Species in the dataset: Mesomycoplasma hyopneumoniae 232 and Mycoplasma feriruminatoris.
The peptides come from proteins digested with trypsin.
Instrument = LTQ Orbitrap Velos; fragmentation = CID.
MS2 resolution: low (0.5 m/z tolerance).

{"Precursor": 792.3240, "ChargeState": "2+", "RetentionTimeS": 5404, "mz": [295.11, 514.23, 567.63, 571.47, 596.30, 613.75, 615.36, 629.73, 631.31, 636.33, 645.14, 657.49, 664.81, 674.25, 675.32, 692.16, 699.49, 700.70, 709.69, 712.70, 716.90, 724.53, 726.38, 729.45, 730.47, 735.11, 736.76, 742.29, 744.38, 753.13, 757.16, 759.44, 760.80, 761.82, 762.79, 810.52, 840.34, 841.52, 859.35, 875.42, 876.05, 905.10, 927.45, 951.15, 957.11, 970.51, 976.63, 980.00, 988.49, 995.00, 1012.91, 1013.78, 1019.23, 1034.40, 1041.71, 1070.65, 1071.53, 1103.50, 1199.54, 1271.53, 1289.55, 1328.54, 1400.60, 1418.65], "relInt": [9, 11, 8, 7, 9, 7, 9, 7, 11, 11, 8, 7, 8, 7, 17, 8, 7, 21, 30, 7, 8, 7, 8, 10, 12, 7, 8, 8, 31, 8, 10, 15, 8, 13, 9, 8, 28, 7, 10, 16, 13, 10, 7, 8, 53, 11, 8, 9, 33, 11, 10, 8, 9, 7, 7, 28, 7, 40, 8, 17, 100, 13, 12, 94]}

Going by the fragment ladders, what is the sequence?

The precursor ion (m/z 792.3240, charge 2+) has a neutral mass of 1582.633 Da.

In the y series, reading runs from the C-terminus and begins at water plus a proton (19.018):
y2 295.11: +276.09 = a gap (could be E + F, or E + M(+15.99), or L/I + Y, in either order)
y4 596.30: +301.19 = a gap (could be D + W, in either order)
y6 840.34: +244.04 = a gap (could be D + E, or F + P, or L/I + M, or M(+15.99) + P, in either order)
y(n) 1199.54: +359.20 = residues left unassigned
y(n) 1328.54: +129.00 = E
Beyond the last y ion, up to the whole peptide (MH+): 255.10 = a gap (could be R + V, in either order)

With a proton (1.007) as the starting point, the b ladder from the N-terminus reads:
b(n) 514.23: +513.22 = residues left unassigned
b(n) 615.36: +101.13 = T
b(n) 744.38: +129.02 = E
b(n) 859.35: +114.97 = D
b(n) 988.49: +129.14 = E
b(n) 1103.50: +115.01 = D
b(n) 1289.55: +186.05 = W
b(n) 1418.65: +129.10 = E
Gap between the last b ion and the whole peptide (MH+, less water): 146.98 = F

The complement of y 1199.54 lies 129.12 from b 514.23: E

These singly charged ions give only part of the sequence: (255.10 Da)EETEDEDWEF.

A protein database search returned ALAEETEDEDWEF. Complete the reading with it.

255.10: ALA, 255.158 by calculation
The whole peptide comes to 1582.631 Da, against 1582.633 measured.

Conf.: 99%
Interpreted peaks:
ion	m/z
b11	1289.55
b12	1418.65
b10	1103.50
b9	988.49
b7	744.38
y6	840.34
b11-H2O	1271.53
y10	1328.54
b12-H2O	1400.60
b5	514.23
b9-H2O	970.51
b8	859.35
b6	615.36
y2	295.11
y4	596.30
y9	1199.54
b7-H2O	726.38